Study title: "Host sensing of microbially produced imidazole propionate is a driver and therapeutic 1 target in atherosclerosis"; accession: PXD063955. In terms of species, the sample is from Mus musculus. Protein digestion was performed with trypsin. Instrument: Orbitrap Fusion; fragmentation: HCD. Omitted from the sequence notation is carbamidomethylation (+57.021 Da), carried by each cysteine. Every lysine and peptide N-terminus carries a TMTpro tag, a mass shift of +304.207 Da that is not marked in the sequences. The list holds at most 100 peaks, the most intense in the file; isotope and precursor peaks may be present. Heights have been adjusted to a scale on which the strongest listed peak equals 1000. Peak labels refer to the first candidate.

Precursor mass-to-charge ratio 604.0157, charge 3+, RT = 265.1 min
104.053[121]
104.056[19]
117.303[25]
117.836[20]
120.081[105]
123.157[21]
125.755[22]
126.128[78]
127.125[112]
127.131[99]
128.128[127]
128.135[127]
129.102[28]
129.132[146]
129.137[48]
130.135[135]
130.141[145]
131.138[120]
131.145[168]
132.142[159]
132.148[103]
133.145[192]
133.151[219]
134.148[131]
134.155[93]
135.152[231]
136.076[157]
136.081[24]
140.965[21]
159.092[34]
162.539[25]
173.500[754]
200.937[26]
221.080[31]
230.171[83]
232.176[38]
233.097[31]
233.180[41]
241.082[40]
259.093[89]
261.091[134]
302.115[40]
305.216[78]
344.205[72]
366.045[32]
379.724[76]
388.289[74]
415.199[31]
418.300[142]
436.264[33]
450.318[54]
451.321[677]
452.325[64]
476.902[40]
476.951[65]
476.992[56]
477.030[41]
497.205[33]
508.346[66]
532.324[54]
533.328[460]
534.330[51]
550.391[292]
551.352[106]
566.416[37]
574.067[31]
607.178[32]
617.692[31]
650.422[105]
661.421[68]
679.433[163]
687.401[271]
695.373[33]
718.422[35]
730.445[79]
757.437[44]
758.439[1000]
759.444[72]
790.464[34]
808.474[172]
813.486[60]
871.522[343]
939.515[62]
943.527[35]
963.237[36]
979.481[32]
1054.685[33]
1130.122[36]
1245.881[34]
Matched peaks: 451.321 [y1 +K], 550.391 [y2 +V], 679.433 [y3 +Q(+0.98)], 808.474 [y4 +E], 939.515 [y5 +M], 418.300 [b1 +L], 533.328 [b2 +D], 687.401 [b4 +PG], 758.439 [b5 +A], 871.522 [b6 +I], 661.421 [y3-H2O], 790.464 [y4-H2O], 730.445 [a5], 233.097 [int ME-CO], 241.082 [int EQ(+0.98)-H2O], 259.093 [int EQ(+0.98)], 261.091 [int ME], 104.053 [immonium M], 305.216 [cleaved tag], 126.128 [reporter], 127.125 [reporter], 127.131 [reporter], 128.128 [reporter], 128.135 [reporter], 129.132 [reporter], 129.137 [reporter], 130.135 [reporter], 130.141 [reporter], 131.138 [reporter], 131.145 [reporter], 132.142 [reporter], 132.148 [reporter], 133.145 [reporter], 133.151 [reporter], 134.148 [reporter], 134.155 [reporter], 135.152 [reporter], 452.325 [y1 13C], 534.330 [b2 13C], 759.444 [b5 13C]
Peptide call: LDPGAIMEQ(+0.98)VK
Assignment confidence: very high
Modifications: deamidation on Q9 | Share of listed intensity explained: 70% | Backbone bonds with an ion: 9 of 10 | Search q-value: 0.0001 | Protein's organism: Mus musculus | Measured neutral mass: 1809.025 Da